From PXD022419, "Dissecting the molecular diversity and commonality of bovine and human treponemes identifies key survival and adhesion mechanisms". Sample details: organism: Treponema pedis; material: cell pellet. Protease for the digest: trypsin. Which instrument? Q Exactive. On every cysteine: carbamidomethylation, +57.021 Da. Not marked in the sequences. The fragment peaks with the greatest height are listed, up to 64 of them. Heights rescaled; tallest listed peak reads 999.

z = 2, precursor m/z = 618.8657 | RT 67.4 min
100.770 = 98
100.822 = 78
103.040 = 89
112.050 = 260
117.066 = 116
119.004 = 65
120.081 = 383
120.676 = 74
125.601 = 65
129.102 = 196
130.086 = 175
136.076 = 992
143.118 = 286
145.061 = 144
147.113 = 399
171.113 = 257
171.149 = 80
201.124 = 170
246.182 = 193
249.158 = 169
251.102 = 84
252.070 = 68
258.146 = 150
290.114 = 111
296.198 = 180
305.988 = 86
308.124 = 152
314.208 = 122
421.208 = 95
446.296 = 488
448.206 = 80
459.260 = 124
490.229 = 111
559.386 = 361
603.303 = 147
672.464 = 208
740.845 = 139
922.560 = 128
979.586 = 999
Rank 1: SGIGSYILSLVK (99%)
Modified residues: none | Theoretical neutral mass: 1235.7125 Da | Mass error: +3.5 ppm | Cleavages seen: 8 of 11 | Observed mass: 1235.717 Da | Residues the ladder does not order: S1-G2, S5-Y6, S9-L10
Peak labels: 117.066: a2 | 129.102: y1-H2O | 130.086: y1-NH3 | 136.076: imm(Y) | 143.118: int GI-CO | 145.061: b2 | 147.113: y1 | 171.113: int GI | 201.124: int LS | 246.182: y2 | 251.102: int SY | 258.146: b3 | 290.114: int GSY-H2O | 296.198: int ILS-H2O | 308.124: int GSY | 314.208: int ILS | 421.208: int IGSY | 446.296: y4 | 559.386: y5 | 672.464: y6 | 922.560: y8 | 979.586: y9